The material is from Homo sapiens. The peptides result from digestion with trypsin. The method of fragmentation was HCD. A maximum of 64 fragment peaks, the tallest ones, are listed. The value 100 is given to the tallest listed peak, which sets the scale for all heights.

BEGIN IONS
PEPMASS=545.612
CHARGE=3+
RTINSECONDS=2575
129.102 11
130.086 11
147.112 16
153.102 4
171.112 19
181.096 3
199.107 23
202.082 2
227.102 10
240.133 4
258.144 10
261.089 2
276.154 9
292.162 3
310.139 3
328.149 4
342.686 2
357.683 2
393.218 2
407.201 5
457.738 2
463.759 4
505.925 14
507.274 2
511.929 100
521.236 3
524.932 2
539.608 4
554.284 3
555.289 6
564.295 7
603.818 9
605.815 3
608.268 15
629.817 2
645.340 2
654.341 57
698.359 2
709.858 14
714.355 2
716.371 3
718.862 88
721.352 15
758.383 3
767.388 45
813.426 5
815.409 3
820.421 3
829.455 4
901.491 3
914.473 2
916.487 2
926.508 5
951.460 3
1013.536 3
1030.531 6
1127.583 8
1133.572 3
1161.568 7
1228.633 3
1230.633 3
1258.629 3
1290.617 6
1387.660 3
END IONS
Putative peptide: TPETVRMVLSNMEK
Posterior probability: 99%
Molecular formula: C68H119N19O23S2
Theoretical neutral mass: 1633.8168 Da
Share of listed intensity explained: 80%
Neutral mass: 1633.814 Da
Order not shown by the fragments: none
Peak identities: 129.102 y1-H2O+, 130.086 y1-NH3+, 147.112 y1+, 171.112 a2+, 181.096 b2-H2O+, 199.107 b2+, 202.082 int. SN, 227.102 int. PE, 258.144 y2-H2O+, 261.089 int. ME, 276.154 y2+, 310.139 b3-H2O+, 328.149 b3+, 342.686 b6++, 457.738 b8++, 511.929 y13+++, 521.236 y4+, 539.608 prec-H2O+++, 554.284 y9++, 603.818 y10++, 605.815 b11-H2O++, 608.268 y5+, 645.340 y11-H2O++, 654.341 y11++, 709.858 y12-H2O++, 714.355 int. PETVRM, 718.862 y12++, 721.352 y6+, 758.383 y13-H2O++, 767.388 y13++, 815.409 b7+, 820.421 y7+, 914.473 b8+, 951.460 y8+, 1228.633 b11+